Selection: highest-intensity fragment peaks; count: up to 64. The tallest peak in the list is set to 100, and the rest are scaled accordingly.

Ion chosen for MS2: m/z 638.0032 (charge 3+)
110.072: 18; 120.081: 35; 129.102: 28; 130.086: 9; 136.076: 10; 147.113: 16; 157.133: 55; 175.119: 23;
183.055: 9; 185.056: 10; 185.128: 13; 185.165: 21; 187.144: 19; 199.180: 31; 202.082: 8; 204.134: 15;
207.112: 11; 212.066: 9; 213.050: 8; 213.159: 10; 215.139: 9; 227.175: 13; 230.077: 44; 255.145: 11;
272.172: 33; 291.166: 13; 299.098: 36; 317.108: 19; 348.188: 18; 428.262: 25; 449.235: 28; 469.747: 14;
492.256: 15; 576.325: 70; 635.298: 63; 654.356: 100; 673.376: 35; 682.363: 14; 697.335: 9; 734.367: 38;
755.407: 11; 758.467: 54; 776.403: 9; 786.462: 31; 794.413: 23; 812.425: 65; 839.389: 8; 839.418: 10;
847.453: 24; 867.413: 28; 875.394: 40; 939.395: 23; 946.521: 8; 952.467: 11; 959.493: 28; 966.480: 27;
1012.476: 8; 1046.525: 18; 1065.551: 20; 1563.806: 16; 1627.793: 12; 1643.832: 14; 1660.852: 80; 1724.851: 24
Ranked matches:
1. LLNTHQC(+57.02)VVLVGETGSGK 0.99
Elemental formula: C81H138N24O27S; Monoisotopic mass: 1910.9884 Da; Backbone bonds with an ion: 11 of 17; Stretches of unproven order: N3-C7, G12-E13
Fragment matches:
y1	147.113
y2	204.134
y3	291.166
y4	348.188
y5	449.235
y7	635.298
y8	734.367
y9	847.453
y10	946.521
b2	227.175
b7	867.413
b8	966.480
b9	1065.551
y1-H2O	129.102
y1-NH3	130.086
a2	199.180
a7	839.418
internal-GSG	202.082
immonium H	110.072

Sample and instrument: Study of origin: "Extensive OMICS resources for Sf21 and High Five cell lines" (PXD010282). The study covers Spodoptera frugiperda and Trichoplusia ni. Sample details: strain: Sf21; material: cells; extract: tryptic peptides, high pH reversed-phase prefractionated; method: MaxQuant Andromeda peak list, HCD FTMS. Digestion protease: trypsin. Fragments with a clear isotope pattern were recalculated as singly charged ions.